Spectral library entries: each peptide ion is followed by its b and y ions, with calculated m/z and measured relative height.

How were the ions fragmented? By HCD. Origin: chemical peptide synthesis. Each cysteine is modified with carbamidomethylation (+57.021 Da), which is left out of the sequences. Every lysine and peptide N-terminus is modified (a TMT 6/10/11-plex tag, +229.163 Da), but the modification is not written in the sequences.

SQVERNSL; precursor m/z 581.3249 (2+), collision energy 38
<pre>
132.102=13% [y1]
219.134=26% [y2]
317.202=33% [b1]
415.240=82% [b5(2+)]
445.261=64% [b2]
472.262=52% [b6(2+)]
489.278=56% [y4]
515.778=46% [b7(2+)]
544.329=82% [b3]
618.321=16% [y5]
673.372=100% [b4]
717.389=18% [y6]
845.448=19% [y7]
</pre>

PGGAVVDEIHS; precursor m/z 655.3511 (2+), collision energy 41
<pre>
243.109=39% [y2]
356.193=2% [y3]
384.244=4% [b2]
441.266=9% [b3]
512.303=41% [b4]
600.262=1% [y5]
611.371=53% [b5]
710.440=16% [b6]
825.467=100% [b7]
954.509=68% [b8]
1067.593=8% [b9]
</pre>

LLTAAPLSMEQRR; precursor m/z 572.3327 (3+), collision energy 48
<pre>
175.119=93% [y1]
230.143=13% [y3(2+)]
294.664=1% [y4(2+)]
331.220=4% [y2]
343.254=90% [b1]
360.185=3% [y5(2+)]
403.701=5% [y6(2+)]
456.338=73% [b2]
459.279=9% [y3]
508.769=13% [y8(2+)]
544.287=3% [y9(2+)]
557.386=100% [b3]
579.806=3% [y10(2+)]
588.321=2% [y4]
628.423=90% [b4]
630.330=3% [y11(2+)]
686.872=2% [y12(2+)]
699.460=45% [b5]
719.362=2% [y5]
806.394=4% [y6]
919.478=2% [y7]
1016.531=2% [y8]
1087.568=2% [y9]
</pre>

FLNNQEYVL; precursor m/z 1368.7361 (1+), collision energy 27
<pre>
377.239=16% [b1]
490.323=21% [b2]
604.366=21% [b3]
718.409=21% [b4]
846.467=32% [b5]
975.510=68% [b6]
992.505=2% [y8]
1138.573=76% [b7]
1237.641=100% [b8]
</pre>

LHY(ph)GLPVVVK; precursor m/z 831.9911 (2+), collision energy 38
<pre>
343.254=55% [b1]
376.276=87% [y1]
447.228=7% [b5(2+)]
475.344=44% [y2]
480.313=41% [b2]
495.754=3% [b6(2+)]
545.288=3% [b7(2+)]
574.413=37% [y3]
660.868=15% [y9(2+)]
673.481=3% [y4]
723.343=21% [b3]
770.534=100% [y5]
780.364=25% [b4]
883.618=6% [y6]
893.448=53% [b5]
940.639=19% [y7]
990.501=2% [b6]
1089.570=12% [b7]
1183.669=9% [y8]
1188.638=10% [b8]
1287.706=7% [b9]
1320.728=9% [y9]
</pre>

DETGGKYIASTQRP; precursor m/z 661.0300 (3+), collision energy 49
<pre>
116.071=51% [y1]
272.172=15% [y2]
345.197=100% [b1]
400.230=11% [y3]
474.240=44% [b2]
501.278=6% [y4]
523.798=66% [b6(2+)]
575.287=17% [b3]
588.310=12% [y5]
605.329=43% [b7(2+)]
632.309=14% [b4]
659.347=15% [y6]
661.871=14% [b8(2+)]
675.391=5% [y10(2+)]
689.330=18% [b5]
697.390=8% [b9(2+)]
740.906=3% [b10(2+)]
772.431=9% [y7]
935.495=8% [y8]
1046.588=2% [b6]
</pre>

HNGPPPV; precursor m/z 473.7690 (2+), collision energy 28
<pre>
215.139=9% [y2]
312.192=37% [y3]
318.177=100% [b4(2+)]
366.703=18% [b5(2+)]
409.245=15% [y4]
415.230=2% [b6(2+)]
466.266=1% [y5]
481.272=6% [b2]
538.294=46% [b3]
635.346=17% [b4]
732.399=2% [b5]
</pre>

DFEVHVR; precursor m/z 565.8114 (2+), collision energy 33
<pre>
175.119=100% [y1]
274.187=10% [y2]
345.197=34% [b1]
411.246=7% [y3]
429.221=69% [b5(2+)]
478.756=15% [b6(2+)]
492.266=8% [b2]
510.315=34% [y4]
621.308=52% [b3]
639.357=6% [y5]
720.377=58% [b4]
786.426=30% [y6]
857.435=33% [b5]
956.504=15% [b6]
</pre>